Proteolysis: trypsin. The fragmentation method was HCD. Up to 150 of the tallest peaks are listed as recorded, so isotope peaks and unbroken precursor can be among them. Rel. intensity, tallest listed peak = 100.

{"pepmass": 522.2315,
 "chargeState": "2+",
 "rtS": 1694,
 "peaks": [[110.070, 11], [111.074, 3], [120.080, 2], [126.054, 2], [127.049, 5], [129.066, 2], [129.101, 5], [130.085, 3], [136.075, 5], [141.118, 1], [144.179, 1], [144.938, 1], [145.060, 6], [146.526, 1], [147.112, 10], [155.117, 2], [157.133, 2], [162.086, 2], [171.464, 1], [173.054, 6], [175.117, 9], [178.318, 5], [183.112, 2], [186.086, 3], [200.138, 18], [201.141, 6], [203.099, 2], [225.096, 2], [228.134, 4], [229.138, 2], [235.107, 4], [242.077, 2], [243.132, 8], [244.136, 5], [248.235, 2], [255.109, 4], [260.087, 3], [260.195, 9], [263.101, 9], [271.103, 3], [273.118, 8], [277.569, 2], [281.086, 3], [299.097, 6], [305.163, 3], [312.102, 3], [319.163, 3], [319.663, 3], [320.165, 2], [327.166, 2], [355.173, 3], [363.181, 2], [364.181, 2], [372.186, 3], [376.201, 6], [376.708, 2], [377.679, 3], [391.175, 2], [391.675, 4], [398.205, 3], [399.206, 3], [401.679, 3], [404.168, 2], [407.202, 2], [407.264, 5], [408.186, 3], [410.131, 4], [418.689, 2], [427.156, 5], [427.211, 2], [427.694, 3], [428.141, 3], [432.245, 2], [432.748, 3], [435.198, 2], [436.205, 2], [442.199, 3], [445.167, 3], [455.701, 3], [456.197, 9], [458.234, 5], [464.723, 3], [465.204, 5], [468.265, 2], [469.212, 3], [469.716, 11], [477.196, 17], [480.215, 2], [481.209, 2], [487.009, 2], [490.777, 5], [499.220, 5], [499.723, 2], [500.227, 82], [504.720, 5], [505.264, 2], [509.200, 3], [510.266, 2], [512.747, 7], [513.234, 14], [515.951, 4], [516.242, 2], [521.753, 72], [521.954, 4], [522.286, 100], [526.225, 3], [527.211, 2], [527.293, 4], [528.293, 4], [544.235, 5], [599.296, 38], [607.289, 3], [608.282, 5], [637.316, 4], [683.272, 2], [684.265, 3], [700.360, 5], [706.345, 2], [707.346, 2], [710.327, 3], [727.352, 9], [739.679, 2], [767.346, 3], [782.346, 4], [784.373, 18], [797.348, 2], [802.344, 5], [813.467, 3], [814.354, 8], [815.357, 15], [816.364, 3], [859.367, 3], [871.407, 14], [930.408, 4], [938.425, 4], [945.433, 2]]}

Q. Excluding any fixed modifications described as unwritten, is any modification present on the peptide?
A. Yes. Modification list: N-ethylmaleimide on C8.

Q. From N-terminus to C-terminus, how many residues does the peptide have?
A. Residue count: 9.

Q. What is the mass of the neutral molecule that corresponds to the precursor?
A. Using (m/z − 1.00728) × 2, the mass is 1042.448 Da.

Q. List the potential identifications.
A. GDSGQVPC[Nethylmaleimide]R
Match confidence: 99%
Competing matches: none in contention

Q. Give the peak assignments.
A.
  500.227 y3
  599.296 y4
  784.373 y6
  871.407 y7
  175.117 y1
  727.352 y5
  273.118 internal SGQ
  299.097 b4-H2O
  173.054 b2
  145.060 a2
  427.156 b5-H2O
  544.235 b6
  255.109 internal SGQ-H2O
  710.327 y5-NH3
  428.141 b5-NH3
  260.087 b3
  372.186 internal SGQV
  427.694 y7-NH3 2+
  767.346 y6-NH3
  526.225 b6-H2O
  445.167 b5
  516.242 a6
  527.211 b6-NH3
  242.077 b3-H2O

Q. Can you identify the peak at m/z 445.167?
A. Peak at m/z 445.167, assigned b5: the first 5 residues (GDSGQ), charge 1+.

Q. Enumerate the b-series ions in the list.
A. b2, b3, b5 and b6.

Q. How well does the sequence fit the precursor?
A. The computed m/z is 522.2324; the error is therefore -1.7 ppm.